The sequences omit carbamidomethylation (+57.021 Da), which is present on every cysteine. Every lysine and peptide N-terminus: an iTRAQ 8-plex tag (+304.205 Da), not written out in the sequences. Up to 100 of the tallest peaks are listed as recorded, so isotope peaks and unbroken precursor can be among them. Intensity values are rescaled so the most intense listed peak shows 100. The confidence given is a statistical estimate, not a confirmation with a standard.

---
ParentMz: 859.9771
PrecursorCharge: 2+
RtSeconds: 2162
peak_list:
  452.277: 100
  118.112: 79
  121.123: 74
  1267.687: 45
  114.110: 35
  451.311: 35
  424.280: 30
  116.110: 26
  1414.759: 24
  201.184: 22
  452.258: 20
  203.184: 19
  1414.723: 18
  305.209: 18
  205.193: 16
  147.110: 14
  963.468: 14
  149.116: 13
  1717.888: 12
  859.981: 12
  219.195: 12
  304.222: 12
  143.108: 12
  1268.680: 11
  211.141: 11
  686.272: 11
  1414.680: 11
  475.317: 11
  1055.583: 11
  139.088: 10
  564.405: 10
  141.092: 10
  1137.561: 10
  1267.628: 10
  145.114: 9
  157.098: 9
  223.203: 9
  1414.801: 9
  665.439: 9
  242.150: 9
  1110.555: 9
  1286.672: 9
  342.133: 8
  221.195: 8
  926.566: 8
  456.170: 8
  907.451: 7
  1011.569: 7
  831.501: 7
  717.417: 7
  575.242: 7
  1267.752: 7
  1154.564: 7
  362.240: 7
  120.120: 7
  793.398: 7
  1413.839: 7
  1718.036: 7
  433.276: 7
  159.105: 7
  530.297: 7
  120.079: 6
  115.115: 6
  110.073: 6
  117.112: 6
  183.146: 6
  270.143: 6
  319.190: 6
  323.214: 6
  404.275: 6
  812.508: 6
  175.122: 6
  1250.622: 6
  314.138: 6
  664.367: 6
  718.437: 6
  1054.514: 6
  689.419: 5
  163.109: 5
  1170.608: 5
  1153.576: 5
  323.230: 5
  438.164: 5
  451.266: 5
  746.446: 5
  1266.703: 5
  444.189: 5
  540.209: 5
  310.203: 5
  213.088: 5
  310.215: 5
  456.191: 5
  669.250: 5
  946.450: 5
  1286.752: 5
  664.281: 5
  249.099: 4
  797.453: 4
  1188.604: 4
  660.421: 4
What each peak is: reporter = 114.11, reporter = 115.12, reporter = 116.11, reporter = 117.11, reporter = 118.11, reporter = 120.12, reporter = 121.12, intact tag = 305.21, a1 = 424.28, y1 = 451.31, b1 = 452.28, int. PDEN = 456.17, y2 = 564.41, b3 = 664.37, y3 = 665.44, b4 = 793.40, y4 = 812.51, p²⁺ = 859.98, b5 = 907.45, y5 = 926.57, b6 = 1054.51, y6 = 1055.58, b7-H2O = 1137.56, y7-NH3 = 1153.58, y7 = 1170.61, b8-H2O = 1250.62, y8 = 1267.69, y8 iso1 = 1268.68
Peptide matches: {"FPDENFTLK": 0.99}
Modified residues: only the fixed ones
Calculated mass: 1717.9500 Da
Matched intensity: 49%
Bond coverage: 8 of 8
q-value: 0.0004
Observed mass: 1717.940 Da
Order not fixed by the main ion series: none

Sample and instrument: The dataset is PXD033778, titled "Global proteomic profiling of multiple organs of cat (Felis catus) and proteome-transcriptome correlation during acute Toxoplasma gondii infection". Taxon: Felis catus. Experimental condition: time: 7 days post-infection. Protease used: trypsin. MS used: TripleTOF 5600.